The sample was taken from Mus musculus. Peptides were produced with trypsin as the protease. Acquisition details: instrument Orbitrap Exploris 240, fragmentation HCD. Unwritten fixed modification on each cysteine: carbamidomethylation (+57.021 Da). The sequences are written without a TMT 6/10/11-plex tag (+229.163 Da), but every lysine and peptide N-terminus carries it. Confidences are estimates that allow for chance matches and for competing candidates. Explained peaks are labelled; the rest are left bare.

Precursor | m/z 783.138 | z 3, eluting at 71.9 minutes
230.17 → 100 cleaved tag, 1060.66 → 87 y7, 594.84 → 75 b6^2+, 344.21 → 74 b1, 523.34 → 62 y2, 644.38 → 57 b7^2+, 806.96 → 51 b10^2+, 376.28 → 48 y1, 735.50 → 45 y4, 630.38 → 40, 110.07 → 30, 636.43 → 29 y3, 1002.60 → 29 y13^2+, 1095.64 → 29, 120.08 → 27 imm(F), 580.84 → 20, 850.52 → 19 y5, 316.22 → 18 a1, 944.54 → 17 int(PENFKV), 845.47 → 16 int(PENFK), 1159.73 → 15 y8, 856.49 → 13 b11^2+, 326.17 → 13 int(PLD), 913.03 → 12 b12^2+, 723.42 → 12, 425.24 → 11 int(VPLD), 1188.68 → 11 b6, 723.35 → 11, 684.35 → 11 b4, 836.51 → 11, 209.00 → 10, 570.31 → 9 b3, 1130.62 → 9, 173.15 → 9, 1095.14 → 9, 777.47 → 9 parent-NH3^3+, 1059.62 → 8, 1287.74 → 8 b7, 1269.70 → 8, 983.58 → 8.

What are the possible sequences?
NPENFKVPLDVIFK (prob. 99%)

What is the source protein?
Lysosome-associated membrane glycoprotein 2 (Lamp2, P17047), residues 135 to 148.